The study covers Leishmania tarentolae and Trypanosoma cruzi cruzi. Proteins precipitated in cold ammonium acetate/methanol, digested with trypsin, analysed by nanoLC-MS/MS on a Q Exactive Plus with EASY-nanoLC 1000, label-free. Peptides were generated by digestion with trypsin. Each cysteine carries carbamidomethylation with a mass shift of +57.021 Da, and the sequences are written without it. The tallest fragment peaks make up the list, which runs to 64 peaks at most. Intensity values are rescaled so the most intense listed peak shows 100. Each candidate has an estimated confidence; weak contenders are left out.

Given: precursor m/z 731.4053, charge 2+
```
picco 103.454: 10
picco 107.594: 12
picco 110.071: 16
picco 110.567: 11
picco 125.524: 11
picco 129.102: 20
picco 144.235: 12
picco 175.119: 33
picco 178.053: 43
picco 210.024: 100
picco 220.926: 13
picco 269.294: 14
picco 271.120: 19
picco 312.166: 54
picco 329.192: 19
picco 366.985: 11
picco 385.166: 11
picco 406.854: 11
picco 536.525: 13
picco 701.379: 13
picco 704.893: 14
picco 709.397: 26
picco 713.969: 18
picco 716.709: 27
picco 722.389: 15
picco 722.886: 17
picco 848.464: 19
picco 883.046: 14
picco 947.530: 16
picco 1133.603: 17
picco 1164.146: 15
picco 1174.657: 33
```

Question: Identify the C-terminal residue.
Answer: Arginine, R.

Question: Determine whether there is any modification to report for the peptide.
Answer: None to report.

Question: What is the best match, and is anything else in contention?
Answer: {"MRNIVSLFATPGR": "99%"}

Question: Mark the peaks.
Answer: y3-NH3 (312.166) | y1 (175.119) | y11 (1174.657) | y3 (329.192) | b2-NH3 (271.120) | y8 (848.464) | b10 (1133.603) | prec-NH3²⁺ (722.886) | y9 (947.530) | prec-H2O²⁺ (722.389) | b6 (701.379) | b3-NH3 (385.166)

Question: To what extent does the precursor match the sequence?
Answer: Calculation gives m/z 731.4034, hence an error of +2.6 ppm.